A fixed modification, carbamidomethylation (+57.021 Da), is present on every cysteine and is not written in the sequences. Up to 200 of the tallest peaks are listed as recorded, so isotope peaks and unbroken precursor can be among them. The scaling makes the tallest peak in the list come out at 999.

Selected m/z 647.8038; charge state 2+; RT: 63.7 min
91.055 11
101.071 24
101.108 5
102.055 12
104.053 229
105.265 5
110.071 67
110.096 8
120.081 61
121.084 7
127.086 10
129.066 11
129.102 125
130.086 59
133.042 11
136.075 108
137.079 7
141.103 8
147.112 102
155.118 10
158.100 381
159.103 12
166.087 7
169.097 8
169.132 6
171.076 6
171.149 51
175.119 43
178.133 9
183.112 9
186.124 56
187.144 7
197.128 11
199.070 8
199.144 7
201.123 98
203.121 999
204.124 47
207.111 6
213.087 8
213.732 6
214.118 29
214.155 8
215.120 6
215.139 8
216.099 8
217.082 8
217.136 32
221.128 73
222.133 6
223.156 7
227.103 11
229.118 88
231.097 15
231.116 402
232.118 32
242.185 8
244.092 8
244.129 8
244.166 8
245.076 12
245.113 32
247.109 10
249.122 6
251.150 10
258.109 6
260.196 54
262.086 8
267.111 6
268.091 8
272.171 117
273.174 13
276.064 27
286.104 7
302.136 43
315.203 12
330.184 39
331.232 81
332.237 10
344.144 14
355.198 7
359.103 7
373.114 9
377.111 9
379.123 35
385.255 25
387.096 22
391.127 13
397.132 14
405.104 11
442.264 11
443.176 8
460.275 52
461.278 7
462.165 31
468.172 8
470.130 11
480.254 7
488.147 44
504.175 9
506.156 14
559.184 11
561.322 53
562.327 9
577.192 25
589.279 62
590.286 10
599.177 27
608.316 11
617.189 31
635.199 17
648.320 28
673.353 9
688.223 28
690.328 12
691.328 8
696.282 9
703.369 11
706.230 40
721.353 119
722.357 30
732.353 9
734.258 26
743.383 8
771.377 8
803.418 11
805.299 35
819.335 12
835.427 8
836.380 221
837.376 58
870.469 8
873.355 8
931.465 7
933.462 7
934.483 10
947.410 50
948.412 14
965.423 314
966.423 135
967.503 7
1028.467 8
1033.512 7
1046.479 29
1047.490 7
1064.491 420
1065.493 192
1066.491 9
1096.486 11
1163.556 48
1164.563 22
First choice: MVVEDCTEALK (almost certain)
Chemical formula: C53H91N13O20S2
Matched intensity: 69%
Bond coverage: 10 of 10
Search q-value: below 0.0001
Source protein: TOM70 (MEDL_47691, A0A8S3TN41)
Protein's organism: Mytilus edulis
Residues whose order the peaks leave open: none
Assignments: 101.108 [imm. K], 102.055 [imm. E], 104.053 [imm. M], 129.102 [y1-18], 130.086 [y1-17], 133.042 [imm. C(cam)], 147.112 [y1], 171.149 [internal VV-28], 199.144 [internal VV], 201.123 [internal VE-28], 203.121 [a2], 204.124 [a2 M+1], 213.087 [internal TE-18], 217.082 [internal ED-28], 229.118 [internal VE], 231.097 [internal TE], 231.116 [b2], 232.118 [b2 M+1], 242.185 [y2-18], 245.076 [internal ED], 260.196 [y2], 262.086 [internal CT], 276.064 [internal DC], 302.136 [internal TEA], 330.184 [b3], 331.232 [y3], 332.237 [y3 M+1], 344.144 [internal VED], 359.103 [internal DCT-18], 373.114 [internal CTE-18], 377.111 [internal DCT], 387.096 [internal EDC-18], 391.127 [internal CTE], 405.104 [internal EDC], 442.264 [y4-18], 460.275 [y4], 461.278 [y4 M+1], 462.165 [internal CTEA], 504.175 [internal VEDC], 506.156 [internal EDCT], 561.322 [y5], 562.327 [y5 M+1], 721.353 [y6], 722.357 [y6 M+1], 836.380 [y7], 837.376 [y7 M+1], 947.410 [y8-18], 948.412 [y8-18 M+1], 965.423 [y8], 966.423 [y8 M+1], 1046.479 [y9-18], 1047.490 [y9-18 M+1], 1064.491 [y9], 1065.493 [y9 M+1], 1066.491 [y9 M+2], 1163.556 [y10], 1164.563 [y10 M+1]

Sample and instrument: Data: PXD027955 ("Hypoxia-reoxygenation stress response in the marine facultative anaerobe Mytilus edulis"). The analysed material came from Mytilus edulis. Experimental condition: material: digestive gland mitochondria; extract: phosphoprotein enrichment; treatment: hypoxia-reoxygenation (10 min anoxia, 15 min reoxygenation). Digestion of the proteins employed trypsin. Spectra were acquired on Q Exactive.